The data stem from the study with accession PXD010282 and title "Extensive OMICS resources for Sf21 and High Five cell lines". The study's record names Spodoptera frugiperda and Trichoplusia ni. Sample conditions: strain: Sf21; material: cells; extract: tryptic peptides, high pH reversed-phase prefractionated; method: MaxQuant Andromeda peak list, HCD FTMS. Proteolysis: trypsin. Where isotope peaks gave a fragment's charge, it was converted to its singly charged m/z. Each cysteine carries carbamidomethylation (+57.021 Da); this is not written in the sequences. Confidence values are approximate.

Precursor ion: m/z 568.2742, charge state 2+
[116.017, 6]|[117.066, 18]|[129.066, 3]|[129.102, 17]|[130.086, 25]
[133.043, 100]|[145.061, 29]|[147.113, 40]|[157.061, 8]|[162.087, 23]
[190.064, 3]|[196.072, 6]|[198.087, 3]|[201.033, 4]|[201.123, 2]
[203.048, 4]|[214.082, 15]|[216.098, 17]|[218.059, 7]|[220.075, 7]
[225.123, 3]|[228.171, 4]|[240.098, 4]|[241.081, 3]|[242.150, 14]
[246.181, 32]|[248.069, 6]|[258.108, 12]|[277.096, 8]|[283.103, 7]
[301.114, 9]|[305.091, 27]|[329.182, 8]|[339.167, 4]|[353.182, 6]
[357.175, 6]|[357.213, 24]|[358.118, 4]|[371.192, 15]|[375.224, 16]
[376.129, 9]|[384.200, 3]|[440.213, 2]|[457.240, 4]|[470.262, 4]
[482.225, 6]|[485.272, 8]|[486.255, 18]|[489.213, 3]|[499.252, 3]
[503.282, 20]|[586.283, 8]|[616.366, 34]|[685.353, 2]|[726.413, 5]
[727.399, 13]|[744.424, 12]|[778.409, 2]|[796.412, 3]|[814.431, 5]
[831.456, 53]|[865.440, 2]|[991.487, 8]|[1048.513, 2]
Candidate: SGCSQLQEVK - very high
Monoisotopic mass: 1134.5339 Da; Mass error: -0.1 ppm; Matched intensity: 84%; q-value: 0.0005; Precursor neutral mass: 1134.534 Da
Fragment annotation: 117.07 = a2 | 129.10 = y1-H2O | 130.09 = y1-NH3 | 133.04 = immonium C(cam) | 145.06 = b2 | 147.11 = y1 | 190.06 = internal GC-CO | 198.09 = internal SQ-H2O | 216.10 = internal SQ | 218.06 = internal GC | 220.08 = internal CS-CO | 228.17 = y2-H2O | 240.10 = internal QE-H2O | 242.15 = internal QL | 246.18 = y2 | 248.07 = internal CS | 258.11 = internal QE | 277.10 = a3 | 305.09 = b3 | 329.18 = internal SQL | 339.17 = internal QEV-H2O | 353.18 = internal LQE-H2O | 357.18 = internal QEV | 357.21 = y3-H2O | 358.12 = internal CSQ-H2O | 371.19 = internal LQE | 375.22 = y3 | 376.13 = internal CSQ | 457.24 = internal SQLQ | 470.26 = internal LQEV | 485.27 = y4-H2O | 486.26 = y4-NH3 | 489.21 = internal CSQL | 499.25 = internal QLQE | 503.28 = y4 | 616.37 = y5 | 726.41 = y6-H2O | 727.40 = y6-NH3 | 744.42 = y6 | 814.43 = y7-NH3 | 831.46 = y7 | 991.49 = y8 | 1048.51 = y9